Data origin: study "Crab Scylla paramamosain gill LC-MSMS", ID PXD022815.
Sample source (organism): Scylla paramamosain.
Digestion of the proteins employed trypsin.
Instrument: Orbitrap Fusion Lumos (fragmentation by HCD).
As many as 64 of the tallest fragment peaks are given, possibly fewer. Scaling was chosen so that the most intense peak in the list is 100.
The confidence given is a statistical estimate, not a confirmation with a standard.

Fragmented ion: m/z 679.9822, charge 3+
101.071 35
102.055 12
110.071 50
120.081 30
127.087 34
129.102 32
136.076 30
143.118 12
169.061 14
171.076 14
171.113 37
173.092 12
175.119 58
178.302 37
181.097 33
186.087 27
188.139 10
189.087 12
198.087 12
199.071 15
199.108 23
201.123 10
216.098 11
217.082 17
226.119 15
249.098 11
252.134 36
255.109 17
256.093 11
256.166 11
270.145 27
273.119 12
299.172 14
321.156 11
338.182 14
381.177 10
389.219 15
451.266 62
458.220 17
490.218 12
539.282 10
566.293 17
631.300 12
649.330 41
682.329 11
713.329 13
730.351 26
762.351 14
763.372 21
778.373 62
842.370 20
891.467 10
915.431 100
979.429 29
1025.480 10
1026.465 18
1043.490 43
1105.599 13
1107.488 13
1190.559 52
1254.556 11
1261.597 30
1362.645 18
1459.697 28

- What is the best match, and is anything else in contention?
  LGQSEPTAFQHEM[+15.9949]DIYR
Confidence: 99%
Competing matches: -

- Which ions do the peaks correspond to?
  Q immonium at 101.071, E immonium at 102.055, H immonium at 110.071, F immonium at 120.081, Y immonium at 136.076, a2 at 143.118, b2 at 171.113, y1 at 175.119, int PTA-18 at 252.134, int GQS-18 at 255.109, int PTA at 270.145, int GQS at 273.119, b3 at 299.172, y2-17 at 321.156, y2 at 338.182, y3 at 451.266, y7-64^2 at 458.220, y7^2 at 490.218, y4 at 566.293, y5-64 at 649.330, int PTAFQH at 682.329, y5 at 713.329, y12-64^2 at 730.351, y12^2 at 762.351, y6-64 at 778.373, y6 at 842.370, y7-64 at 915.431, y7 at 979.429, y8-64 at 1043.490, y8 at 1107.488, y9-64 at 1190.559, y9 at 1254.556, y10-64 at 1261.597, y11-64 at 1362.645, y12-64 at 1459.697

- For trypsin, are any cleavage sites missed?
  Zero missed sites.